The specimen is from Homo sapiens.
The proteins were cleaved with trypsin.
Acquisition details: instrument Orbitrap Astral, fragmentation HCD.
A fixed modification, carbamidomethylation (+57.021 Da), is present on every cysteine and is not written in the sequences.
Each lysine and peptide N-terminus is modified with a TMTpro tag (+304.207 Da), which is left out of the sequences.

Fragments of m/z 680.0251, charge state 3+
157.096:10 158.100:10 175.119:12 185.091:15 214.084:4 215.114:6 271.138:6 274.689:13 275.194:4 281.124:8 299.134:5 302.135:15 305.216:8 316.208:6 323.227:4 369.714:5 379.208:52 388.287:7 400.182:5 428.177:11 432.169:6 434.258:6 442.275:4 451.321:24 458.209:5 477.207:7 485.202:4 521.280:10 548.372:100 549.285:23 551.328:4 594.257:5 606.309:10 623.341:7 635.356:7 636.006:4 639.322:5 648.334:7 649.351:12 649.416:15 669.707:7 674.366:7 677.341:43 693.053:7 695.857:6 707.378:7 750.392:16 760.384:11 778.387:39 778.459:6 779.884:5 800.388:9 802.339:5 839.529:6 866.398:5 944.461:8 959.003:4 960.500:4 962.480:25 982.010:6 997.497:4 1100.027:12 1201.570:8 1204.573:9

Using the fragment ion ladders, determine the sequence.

Precursor neutral mass is 2037.053 Da (m/z 680.0251, charge state 3+).

With water plus a proton (19.018) as the starting point, the y ladder from the C-terminus reads:
y1 451.321: +432.303 = K(+304.21)
y2 548.372: +97.051 = P
y3 649.416: +101.044 = T
y4 778.459: +129.043 = E
Interval from the last y ion to the full peptide (MH+): 1259.60 = an unresolved gap

The b series goes from the N-terminus, and its starting value is a proton (1.007):
b1 434.258: +433.251 = E with the terminal +304.21
b2 549.285: +115.027 = D
b3 606.309: +57.024 = G
b4 677.341: +71.032 = A
b5 778.387: +101.046 = T
b7 962.480: +184.093 = a mass that would fit P + S

The complement of y 778.459 lies 298.13 from b 962.480: an unresolved gap

Together the steps give EDGAT{184.093}{298.13}ETPK, with each open stretch written as its mass.

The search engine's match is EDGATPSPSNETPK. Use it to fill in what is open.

PS weighs 184.085, for the gap of 184.093.
PSN weighs 298.128, for the gap of 298.13.
The peptide's calculated mass is 2037.051 Da.

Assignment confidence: 0.99
Matched peaks: 157.10 -> PS-CO internal, 185.09 -> PS internal, 274.69 -> y(2)²⁺, 281.12 -> PSN-H2O internal, 299.13 -> PSN internal, 305.22 -> cleaved tag, 316.21 -> y(3)-H2O²⁺, 428.18 -> PSNE internal, 432.17 -> SNET internal, 434.26 -> b(1), 451.32 -> y(1), 521.28 -> a(2), 548.37 -> y(2), 549.29 -> b(2), 606.31 -> b(3), 649.35 -> a(4), 649.42 -> y(3), 677.34 -> b(4), 750.39 -> a(5), 760.38 -> b(5)-H2O, 778.39 -> b(5), 778.46 -> y(4), 944.46 -> b(7)-H2O, 962.48 -> b(7)